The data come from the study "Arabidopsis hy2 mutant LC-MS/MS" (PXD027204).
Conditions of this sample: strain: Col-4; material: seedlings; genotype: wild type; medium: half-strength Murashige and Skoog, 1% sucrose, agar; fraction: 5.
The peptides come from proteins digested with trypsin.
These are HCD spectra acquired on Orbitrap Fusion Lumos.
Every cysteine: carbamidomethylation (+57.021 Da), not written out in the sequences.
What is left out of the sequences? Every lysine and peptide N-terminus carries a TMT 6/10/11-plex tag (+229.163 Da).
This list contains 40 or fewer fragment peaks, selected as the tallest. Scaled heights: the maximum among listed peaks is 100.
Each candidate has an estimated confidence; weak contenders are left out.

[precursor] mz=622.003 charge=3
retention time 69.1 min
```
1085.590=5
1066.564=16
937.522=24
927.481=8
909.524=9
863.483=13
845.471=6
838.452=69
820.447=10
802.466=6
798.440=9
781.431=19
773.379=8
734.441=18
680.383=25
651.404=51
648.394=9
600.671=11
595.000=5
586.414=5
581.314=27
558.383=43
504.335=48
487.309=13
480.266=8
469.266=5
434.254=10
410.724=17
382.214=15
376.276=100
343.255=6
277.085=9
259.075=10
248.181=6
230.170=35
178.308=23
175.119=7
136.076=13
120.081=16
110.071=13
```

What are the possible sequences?
#1 SYTVTGVEM[Oxidation]FQK	firm, 99%

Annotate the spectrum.
mz,ion
376.276,y1
504.335,y2
651.404,y3
798.440,y4
927.481,y5
480.266,b2
581.314,b3
680.383,b4
781.431,b5
838.452,b6
937.522,b7
1066.564,b8
487.309,y2-NH3
734.441,y4-CH4SO
863.483,y5-CH4SO
820.447,b6-H2O
909.524,a7
600.671,precursor-CH4SO+++
259.075,int(EM[Oxidation]-H2O)
277.085,int(EM[Oxidation])
120.081,imm F
136.076,imm Y
230.170,whole tag

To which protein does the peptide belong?
Elongation factor Tu, chloroplastic (TUFA, P17745), residues 330 to 341 (shared; other genes: 1).

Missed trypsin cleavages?
Zero missed sites.

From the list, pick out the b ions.
b2, b3, b4, b5, b6, b7 and b8.